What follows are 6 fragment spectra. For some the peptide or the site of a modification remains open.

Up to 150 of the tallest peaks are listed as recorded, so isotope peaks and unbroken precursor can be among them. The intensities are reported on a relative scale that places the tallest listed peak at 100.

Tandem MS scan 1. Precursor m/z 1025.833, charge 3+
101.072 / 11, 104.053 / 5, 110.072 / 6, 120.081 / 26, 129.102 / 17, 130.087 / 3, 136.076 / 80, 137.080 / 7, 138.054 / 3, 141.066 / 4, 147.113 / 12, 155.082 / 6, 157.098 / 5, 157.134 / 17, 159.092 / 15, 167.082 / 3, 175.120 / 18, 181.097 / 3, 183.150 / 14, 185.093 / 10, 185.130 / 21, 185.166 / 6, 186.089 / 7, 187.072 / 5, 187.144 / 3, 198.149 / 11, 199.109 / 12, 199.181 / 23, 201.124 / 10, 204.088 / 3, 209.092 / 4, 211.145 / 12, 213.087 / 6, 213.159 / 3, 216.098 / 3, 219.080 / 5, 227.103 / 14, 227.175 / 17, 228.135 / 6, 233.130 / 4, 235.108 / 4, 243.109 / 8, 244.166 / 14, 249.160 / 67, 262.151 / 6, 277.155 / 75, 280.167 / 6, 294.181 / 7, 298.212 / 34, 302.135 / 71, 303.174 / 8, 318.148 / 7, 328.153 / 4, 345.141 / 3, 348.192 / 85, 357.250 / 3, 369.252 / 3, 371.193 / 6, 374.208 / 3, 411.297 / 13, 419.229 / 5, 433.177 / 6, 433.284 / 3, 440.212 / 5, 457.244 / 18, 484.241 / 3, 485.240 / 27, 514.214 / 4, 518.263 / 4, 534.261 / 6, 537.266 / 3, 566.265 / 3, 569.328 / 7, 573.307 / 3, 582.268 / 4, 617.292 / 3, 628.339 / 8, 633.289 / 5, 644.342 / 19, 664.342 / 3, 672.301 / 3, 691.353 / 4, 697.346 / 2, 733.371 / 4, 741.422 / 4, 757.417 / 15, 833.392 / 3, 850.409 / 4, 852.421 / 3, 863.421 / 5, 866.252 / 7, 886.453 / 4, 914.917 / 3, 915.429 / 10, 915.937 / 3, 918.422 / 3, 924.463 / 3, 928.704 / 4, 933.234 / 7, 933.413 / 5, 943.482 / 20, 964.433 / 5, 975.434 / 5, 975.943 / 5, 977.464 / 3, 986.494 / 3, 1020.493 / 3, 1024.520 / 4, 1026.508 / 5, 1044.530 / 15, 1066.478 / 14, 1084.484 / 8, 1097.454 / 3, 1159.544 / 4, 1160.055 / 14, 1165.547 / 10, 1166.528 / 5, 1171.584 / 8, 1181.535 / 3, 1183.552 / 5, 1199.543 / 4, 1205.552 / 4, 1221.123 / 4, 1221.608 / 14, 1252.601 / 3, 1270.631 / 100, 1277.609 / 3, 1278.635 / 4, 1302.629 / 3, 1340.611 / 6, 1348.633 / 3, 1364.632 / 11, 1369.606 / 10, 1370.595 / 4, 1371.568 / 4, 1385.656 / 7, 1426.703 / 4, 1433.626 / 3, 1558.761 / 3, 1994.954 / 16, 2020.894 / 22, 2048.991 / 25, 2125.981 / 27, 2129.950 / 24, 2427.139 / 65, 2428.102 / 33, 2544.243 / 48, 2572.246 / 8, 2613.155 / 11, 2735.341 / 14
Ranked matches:
* EPIYMAN[Deamidated]YLRDPIIDPETGEIAETAPR	0.60
* EPIYMANYLRDPIIDPETGEIAETAPR with an M+1 precursor	0.10
Observed mass: 3074.477 Da
Peak assignments, assuming the first:
  1270.631 y12
  136.076 immonium Y
  302.135 internal AET
  485.240 b4-H2O
  943.482 y9
  644.342 y6
  175.120 y1
  1044.530 y10
  757.417 y7
  227.103 b2
  1160.055 b20++
  1221.608 y22++
  199.109 a2
  1385.656 y13
  137.080 immonium Y M+1
  371.193 internal GEIA
  104.053 immonium M
  1278.635 y23-NH3++
  514.214 internal PETGE
  328.153 internal PET
  886.453 y8
  209.092 b2-H2O
  374.208 internal PIY
  573.307 y5
  1252.601 b10

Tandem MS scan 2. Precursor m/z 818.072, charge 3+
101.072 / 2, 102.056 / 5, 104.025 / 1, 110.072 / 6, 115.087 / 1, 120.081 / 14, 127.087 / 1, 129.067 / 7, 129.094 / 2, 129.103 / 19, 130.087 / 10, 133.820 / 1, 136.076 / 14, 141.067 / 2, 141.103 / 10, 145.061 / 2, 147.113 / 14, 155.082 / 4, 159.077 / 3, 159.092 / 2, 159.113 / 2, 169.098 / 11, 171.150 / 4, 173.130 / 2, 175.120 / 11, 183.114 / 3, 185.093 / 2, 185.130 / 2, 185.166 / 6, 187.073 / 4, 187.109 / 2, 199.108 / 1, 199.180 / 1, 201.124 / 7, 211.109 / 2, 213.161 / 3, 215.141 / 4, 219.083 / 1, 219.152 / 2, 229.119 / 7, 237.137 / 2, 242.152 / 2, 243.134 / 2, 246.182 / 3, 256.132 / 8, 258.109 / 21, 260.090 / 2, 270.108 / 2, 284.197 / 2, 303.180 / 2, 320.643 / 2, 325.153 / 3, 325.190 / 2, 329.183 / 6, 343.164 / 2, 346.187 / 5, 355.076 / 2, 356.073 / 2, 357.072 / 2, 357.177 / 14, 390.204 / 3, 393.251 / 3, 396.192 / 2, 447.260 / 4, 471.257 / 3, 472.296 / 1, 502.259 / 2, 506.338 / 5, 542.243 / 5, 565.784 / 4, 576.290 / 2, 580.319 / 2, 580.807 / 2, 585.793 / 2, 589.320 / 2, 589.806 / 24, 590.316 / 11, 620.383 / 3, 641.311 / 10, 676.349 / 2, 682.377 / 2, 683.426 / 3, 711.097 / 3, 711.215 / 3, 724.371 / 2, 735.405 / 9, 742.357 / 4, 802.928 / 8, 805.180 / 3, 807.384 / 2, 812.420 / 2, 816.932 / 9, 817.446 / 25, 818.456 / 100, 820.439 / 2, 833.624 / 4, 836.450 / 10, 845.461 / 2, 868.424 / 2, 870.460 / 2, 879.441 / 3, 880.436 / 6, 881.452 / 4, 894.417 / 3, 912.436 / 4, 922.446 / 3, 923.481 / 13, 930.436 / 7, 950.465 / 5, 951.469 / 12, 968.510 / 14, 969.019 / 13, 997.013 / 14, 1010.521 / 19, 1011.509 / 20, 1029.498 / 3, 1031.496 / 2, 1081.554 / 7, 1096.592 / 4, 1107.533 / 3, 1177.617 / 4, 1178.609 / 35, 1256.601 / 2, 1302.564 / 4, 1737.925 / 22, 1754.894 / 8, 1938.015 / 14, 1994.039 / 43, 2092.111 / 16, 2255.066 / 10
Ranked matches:
* SMSVHVTSTVTGSPASSTN[Deamidated]NLFVK	0.85
* SMSVHVTSTVTGSPASSTNN[Deamidated]LFVK	0.10
Molecular formula: C104H170N28O38S; Matched intensity: 30%; From protein: Probable calcium-transporting ATPase (TBA1, P35315); Observed mass: 2451.194 Da; Stretches of unproven order: S1-M2, S3-H5, G12-S13
Peak assignments, assuming the first:
  1178.609 y11
  589.806 y11++
  1011.509 b10-H2O
  129.103 y1-H2O
  1010.521 y9
  120.081 immonium F
  147.113 y1
  923.481 y8
  836.450 y7
  130.087 y1-NH3
  641.311 b6
  735.405 y6
  256.132 internal SPA
  1081.554 y10
  930.436 b9
  110.072 immonium H
  542.243 b5
  506.338 y4
  742.357 b7
  565.784 b11++
  912.436 b9-H2O
  620.383 y5
  393.251 y3
  1029.498 b10
  246.182 y2
  580.807 y11-H2O++
  812.420 y16++
  1256.601 b13-H2O
  343.164 internal N[Deamidated]NL
  219.083 b2

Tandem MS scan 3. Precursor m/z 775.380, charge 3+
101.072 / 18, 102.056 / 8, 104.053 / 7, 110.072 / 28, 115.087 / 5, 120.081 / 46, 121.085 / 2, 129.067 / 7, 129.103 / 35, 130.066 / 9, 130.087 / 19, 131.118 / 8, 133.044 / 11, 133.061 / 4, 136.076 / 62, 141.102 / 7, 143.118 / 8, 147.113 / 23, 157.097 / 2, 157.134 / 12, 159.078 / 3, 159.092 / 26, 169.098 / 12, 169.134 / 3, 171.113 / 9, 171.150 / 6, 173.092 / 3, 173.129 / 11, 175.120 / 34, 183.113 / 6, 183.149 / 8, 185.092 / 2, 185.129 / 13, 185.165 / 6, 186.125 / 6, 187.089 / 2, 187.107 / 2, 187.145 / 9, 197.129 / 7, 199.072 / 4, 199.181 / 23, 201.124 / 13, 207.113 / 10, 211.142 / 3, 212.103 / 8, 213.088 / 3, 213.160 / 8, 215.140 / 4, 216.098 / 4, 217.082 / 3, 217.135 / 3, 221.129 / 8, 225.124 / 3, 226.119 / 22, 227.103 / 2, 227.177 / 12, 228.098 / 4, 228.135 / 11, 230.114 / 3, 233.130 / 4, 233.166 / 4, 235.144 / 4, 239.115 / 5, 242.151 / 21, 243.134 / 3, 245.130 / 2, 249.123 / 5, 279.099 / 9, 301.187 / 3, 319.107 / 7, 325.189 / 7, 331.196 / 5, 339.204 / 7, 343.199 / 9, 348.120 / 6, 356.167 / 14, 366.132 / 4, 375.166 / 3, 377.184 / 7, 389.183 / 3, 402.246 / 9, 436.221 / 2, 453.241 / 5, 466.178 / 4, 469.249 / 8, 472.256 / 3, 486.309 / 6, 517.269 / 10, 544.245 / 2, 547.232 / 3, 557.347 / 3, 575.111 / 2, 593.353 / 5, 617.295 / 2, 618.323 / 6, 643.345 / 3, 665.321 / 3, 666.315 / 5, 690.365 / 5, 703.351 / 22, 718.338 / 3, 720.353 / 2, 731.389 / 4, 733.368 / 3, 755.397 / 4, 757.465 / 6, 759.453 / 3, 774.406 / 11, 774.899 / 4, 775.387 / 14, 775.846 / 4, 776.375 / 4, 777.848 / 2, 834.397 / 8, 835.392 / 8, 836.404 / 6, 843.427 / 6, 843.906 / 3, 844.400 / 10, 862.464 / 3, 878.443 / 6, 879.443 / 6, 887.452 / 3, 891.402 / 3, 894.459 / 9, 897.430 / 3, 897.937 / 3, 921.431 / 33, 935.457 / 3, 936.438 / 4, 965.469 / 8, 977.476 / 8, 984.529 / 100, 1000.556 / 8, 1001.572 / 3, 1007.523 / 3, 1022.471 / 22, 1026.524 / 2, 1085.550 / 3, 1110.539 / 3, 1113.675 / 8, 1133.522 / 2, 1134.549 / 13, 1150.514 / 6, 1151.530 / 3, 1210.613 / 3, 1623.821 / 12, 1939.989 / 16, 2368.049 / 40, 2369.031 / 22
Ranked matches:
* LQTFQPQLN[Deamidated]TQTSMWDQVR with an M+2 precursor	0.80
Observed mass: 2323.118 Da (M+2 peak)
Peak assignments:
  120.081 immonium F
  175.120 y1
  921.431 y7
  159.092 immonium W
  703.351 y5
  1022.471 y8
  242.151 b2
  101.072 immonium Q
  844.400 y14-NH3++
  517.269 y4
  343.199 b3
  402.246 y3
  834.397 y6
  104.053 immonium M
  339.204 internal PQL
  377.184 internal QTF
  325.189 b3-H2O
  1150.514 y9
  843.427 b7
  618.323 b5
  225.124 b2-NH3
  843.906 y14-H2O++
  472.256 b4-H2O
  1133.522 y9-NH3
  121.085 immonium F M+1
  617.295 y10-H2O++

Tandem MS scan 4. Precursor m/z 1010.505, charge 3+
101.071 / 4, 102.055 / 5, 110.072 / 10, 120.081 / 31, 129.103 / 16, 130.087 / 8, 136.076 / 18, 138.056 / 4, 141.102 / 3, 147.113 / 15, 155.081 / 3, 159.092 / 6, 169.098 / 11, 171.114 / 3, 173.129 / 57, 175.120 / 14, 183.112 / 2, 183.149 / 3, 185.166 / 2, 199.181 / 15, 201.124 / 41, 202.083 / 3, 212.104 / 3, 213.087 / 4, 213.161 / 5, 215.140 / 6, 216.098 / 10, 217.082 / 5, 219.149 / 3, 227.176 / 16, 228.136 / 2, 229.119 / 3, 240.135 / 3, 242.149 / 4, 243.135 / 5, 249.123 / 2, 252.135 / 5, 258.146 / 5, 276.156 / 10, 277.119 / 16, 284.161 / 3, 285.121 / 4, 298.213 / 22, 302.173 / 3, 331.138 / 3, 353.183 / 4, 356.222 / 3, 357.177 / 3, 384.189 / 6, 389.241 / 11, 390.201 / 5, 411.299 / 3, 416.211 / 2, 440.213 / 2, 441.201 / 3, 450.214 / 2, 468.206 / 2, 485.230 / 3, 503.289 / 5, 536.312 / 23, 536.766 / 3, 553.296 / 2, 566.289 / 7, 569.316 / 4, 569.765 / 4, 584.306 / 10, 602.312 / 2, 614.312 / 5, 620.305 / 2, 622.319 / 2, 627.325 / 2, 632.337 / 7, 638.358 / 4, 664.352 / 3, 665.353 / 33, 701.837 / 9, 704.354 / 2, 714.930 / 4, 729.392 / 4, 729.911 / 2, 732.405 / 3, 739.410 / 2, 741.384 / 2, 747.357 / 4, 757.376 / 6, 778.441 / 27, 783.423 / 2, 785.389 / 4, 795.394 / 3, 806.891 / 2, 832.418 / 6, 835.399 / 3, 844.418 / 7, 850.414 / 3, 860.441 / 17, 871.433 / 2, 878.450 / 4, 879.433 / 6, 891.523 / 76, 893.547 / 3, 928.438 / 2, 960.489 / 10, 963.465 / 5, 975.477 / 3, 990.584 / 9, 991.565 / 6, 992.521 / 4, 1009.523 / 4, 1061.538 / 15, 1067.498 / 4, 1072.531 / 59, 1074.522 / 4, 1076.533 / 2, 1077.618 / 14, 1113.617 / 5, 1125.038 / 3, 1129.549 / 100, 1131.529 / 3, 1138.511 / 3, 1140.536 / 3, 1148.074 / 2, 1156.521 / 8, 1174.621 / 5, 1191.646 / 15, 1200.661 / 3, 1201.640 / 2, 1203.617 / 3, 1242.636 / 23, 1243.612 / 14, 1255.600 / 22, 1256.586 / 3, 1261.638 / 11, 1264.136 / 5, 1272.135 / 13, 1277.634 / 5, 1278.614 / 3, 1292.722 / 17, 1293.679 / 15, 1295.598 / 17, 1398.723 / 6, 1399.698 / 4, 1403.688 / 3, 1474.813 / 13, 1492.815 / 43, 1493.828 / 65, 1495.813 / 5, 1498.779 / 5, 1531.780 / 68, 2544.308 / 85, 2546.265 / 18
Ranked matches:
* MLHIDTESGTAVFEVGVLGPDIDEQLSR with an M+1 precursor	0.90
Molecular formula: C131H210N34O46S; Matched intensity: 23%; From protein: Alkyldihydroxyacetonephosphate synthase (O97157); Observed mass: 3028.493 Da (M+1 peak); Stretches of unproven order: M1-A11, E14-V15, Q25-S27
Peak assignments:
  1129.549 y10
  1072.531 y9
  120.081 immonium F
  1242.636 y11
  1255.600 b12
  860.441 y7
  175.120 y1
  110.072 immonium H
  701.837 b13++
  1156.521 b11
  844.418 b16++
  632.337 y5
  1398.723 y13
  102.055 immonium E
  503.289 y4
  101.071 immonium Q
  569.765 b11-H2O++
  1067.498 b10-H2O
  747.357 y6
  878.450 y16-H2O++
  975.477 y8
  1138.511 b11-H2O
  441.201 internal PDID
  536.766 y9++
  835.399 b16-H2O++
  806.891 b15-H2O++

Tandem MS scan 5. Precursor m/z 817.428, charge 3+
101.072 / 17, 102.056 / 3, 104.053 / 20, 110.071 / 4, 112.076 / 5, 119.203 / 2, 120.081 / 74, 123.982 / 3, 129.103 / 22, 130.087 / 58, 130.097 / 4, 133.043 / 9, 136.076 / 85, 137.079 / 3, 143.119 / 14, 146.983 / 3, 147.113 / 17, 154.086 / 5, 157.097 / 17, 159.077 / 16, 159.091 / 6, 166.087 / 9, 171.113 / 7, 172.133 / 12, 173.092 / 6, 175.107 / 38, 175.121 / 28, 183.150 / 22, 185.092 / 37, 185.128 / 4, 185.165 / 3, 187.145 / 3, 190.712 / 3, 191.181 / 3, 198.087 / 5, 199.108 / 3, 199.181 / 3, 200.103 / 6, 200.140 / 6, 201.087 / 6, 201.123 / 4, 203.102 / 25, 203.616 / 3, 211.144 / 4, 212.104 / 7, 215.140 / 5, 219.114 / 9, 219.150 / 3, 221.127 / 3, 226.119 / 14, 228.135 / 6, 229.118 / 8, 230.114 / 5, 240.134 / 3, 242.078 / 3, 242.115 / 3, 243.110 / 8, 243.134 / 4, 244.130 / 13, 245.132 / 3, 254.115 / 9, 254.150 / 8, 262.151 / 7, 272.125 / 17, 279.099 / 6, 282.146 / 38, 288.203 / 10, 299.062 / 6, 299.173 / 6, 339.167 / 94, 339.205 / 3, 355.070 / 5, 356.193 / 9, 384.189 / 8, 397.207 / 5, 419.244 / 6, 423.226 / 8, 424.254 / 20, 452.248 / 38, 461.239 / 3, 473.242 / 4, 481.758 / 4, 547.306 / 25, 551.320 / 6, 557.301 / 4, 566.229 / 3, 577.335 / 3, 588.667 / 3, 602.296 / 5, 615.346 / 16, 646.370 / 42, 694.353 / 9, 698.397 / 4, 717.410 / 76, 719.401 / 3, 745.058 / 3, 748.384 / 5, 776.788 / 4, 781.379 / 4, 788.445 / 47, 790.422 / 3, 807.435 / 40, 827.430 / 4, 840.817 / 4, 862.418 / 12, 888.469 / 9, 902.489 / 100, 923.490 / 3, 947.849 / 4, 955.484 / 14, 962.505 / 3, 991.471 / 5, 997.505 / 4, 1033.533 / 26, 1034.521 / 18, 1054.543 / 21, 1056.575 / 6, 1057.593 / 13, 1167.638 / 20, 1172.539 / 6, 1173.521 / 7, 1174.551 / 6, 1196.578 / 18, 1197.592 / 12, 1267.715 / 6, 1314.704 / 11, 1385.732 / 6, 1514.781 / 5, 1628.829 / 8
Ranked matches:
* TTGAATATFLEAFLVQEFKFEK with an M+1 precursor	0.99
Molecular formula: C115H173N25O34; Matched intensity: 27%; From protein: Uncharacterized protein (Tb09.211.3140, Q38DJ1); Observed mass: 2449.262 Da (M+1 peak); Stretches of unproven order: G3-L10, F20-E21
Peak assignments:
  120.081 immonium F
  130.087 y1-NH3
  175.107 a2
  185.092 b2-H2O
  203.102 b2
  129.103 y1-H2O
  1054.543 y8
  1167.638 y9
  101.072 immonium Q
  147.113 y1
  226.119 internal AAT-H2O
  955.484 y7
  244.130 internal AAT
  1314.704 y10
  384.189 b5-H2O
  423.226 y3
  212.104 internal TGA-H2O
  1385.732 y11
  200.103 internal GAA
  551.320 y4
  230.114 internal TGA
  1514.781 y12
  827.430 y6
  698.397 y5
  245.132 internal AAT M+1
  242.115 b3-H2O
  461.239 internal FLEA
  102.056 immonium E

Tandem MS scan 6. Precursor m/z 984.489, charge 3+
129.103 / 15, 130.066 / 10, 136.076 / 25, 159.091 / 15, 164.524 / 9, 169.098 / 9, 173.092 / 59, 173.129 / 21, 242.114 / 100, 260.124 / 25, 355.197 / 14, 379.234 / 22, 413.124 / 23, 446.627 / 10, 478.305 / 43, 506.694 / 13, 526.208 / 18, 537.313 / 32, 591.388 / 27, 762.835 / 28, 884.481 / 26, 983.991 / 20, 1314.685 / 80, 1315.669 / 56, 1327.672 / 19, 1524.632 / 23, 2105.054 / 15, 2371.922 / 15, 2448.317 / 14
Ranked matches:
* TASIPPAIVIYTAQPTYNEESNWQEK with an M+1 precursor	0.60
Observed mass: 2950.445 Da (M+1 peak)
Peak assignments:
  242.114 b3-H2O
  173.092 b2
  478.305 internal PPAIV
  762.835 y12++
  591.388 internal PPAIVI
  136.076 immonium Y
  260.124 b3
  1524.632 y12
  379.234 internal IPPA
  159.091 immonium W
  129.103 y1-H2O
  355.197 b4-H2O
  130.066 y2-NH3++

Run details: The sample under study is from Trypanosoma brucei. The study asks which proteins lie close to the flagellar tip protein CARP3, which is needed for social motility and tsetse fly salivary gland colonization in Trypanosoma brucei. Proteins were cut into peptides with trypsin. Tandem mass spectra were obtained on Q Exactive. Fragment m/z values are singly charged equivalents where a charge could be assigned, and as recorded otherwise.